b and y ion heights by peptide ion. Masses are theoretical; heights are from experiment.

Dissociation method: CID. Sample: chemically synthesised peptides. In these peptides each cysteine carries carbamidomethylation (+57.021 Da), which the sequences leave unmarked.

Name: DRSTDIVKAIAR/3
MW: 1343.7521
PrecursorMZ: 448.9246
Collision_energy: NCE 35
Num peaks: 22
175.119 1 y1
246.156 2 y2
272.135 2 b2
279.690 21 y5 2+
288.125 1 b5 2+
329.224 15 y6 2+
359.240 14 y3
385.766 67 y7 2+
394.201 2 b7 2+
430.277 100 y4
443.279 10 y8 2+
460.215 6 b4
493.767 8 b9 2+
537.319 5 y10 2+
550.309 2 b10 2+
558.372 59 y5
575.242 59 b5
585.828 2 b11 2+
657.441 6 y6
688.326 36 b6
770.525 1 y7
787.394 34 b7

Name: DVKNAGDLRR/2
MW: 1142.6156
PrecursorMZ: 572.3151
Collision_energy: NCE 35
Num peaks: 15
175.119 5 y1
401.220 5 y7 2+
444.304 27 y3
457.241 4 b4
465.267 10 y8 2+
485.259 3 b9 2+
514.802 100 y9 2+
528.278 4 b5
559.331 2 y4
585.299 2 b6
616.353 2 y5
687.390 2 y6
700.326 17 b7
801.433 2 y7
969.511 8 b9

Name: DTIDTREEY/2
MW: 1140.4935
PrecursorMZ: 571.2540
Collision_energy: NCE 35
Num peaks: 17
182.081 26 y1
217.082 16 b2
311.124 3 y2
330.166 9 b3
440.166 5 y3
445.193 12 b4
463.217 52 y7 2+
480.717 28 b8 2+
513.741 4 y8 2+
546.241 8 b5
596.267 12 y4
697.315 27 y5
702.342 13 b6
812.342 100 y6
831.384 17 b7
925.426 41 y7
960.427 90 b8

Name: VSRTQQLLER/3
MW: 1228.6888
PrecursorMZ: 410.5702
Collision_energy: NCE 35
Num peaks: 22
175.119 12 y1
187.108 6 b2
209.126 4 y3 2+
222.632 2 b4 2+
265.668 8 y4 2+
286.661 17 b5 2+
304.162 28 y2
329.698 6 y5 2+
343.209 9 b3
350.690 54 b6 2+
393.727 41 y6 2+
417.246 100 y3
444.257 3 b4
463.775 11 b8 2+
522.301 29 y8 2+
528.296 2 b9 2+
530.330 59 y4
565.817 76 y9 2+
572.315 14 b5
658.388 18 y5
700.374 12 b6
813.458 3 b7

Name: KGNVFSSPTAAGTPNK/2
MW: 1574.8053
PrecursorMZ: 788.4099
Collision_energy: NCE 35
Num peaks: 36
261.156 4 y2
300.167 2 b3
358.208 53 y3
399.235 13 b4
428.730 2 y9 2+
459.256 6 y4
459.738 2 b9 2+
472.246 2 y10 2+
495.256 1 b10 2+
516.278 12 y5
546.303 20 b5
587.315 23 y6
589.296 2 y12 2+
609.809 2 b13 2+
633.336 14 b6
638.830 1 y13 2+
658.352 11 y7
715.357 7 b15 2+
720.367 27 b7
724.362 9 y15 2+
759.400 5 y8
817.420 2 b8
856.452 74 y9
918.468 7 b9
943.484 53 y10
989.505 18 b10
1030.516 88 y11
1060.542 34 b11
1117.564 9 b12
1177.585 91 y12
1218.611 100 b13
1276.653 10 y13
1315.664 2 b14
1390.696 6 y14
1429.707 9 b15
1447.718 21 y15

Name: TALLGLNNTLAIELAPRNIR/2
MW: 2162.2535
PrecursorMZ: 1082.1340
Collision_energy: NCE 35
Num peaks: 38
402.246 8 y3
456.282 17 b5
558.347 8 y4
569.366 14 b6
576.846 11 y10 2+
633.388 17 y11 2+
655.400 33 y5
683.409 28 b7
683.912 25 y12 2+
726.437 25 y6
740.933 14 y13 2+
797.452 17 b8
839.521 100 y7
854.497 25 y15 2+
881.515 31 b17 2+
883.008 33 y16 2+
898.499 17 b9
938.536 81 b18 2+
939.550 31 y17 2+
968.564 33 y8
995.078 22 b19 2+
996.092 22 y18 2+
1011.583 17 b10
1152.685 33 y10
1195.704 6 b12
1265.769 17 y11
1324.747 11 b13
1366.817 22 y12
1437.831 6 b14
1480.859 11 y13
1508.868 6 b15
1594.902 6 y14
1605.921 8 b16
1707.986 3 y15
1762.022 11 b17
1876.065 11 b18
1989.149 17 b19
1991.176 17 y18

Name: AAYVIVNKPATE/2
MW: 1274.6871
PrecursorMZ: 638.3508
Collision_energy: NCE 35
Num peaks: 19
249.108 11 y2
306.145 23 b3
405.213 51 b4
417.198 38 y4
485.782 2 y9 2+
514.300 1 b10 2+
518.297 64 b5
545.293 29 y5
564.824 7 b11 2+
567.314 15 y10 2+
617.366 39 b6
659.336 78 y6
731.409 20 b7
758.404 100 y7
859.504 40 b8
871.488 76 y8
970.557 14 y9
1027.594 21 b10
1128.641 16 b11

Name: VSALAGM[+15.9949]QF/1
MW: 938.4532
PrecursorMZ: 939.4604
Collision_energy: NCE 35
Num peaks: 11
294.145 7 y2
441.180 16 y3
442.266 7 b5
498.202 31 y4
499.287 4 b6
569.239 55 y5
646.323 48 b7
682.323 59 y6
753.360 64 y7
774.381 100 b8
840.392 14 y8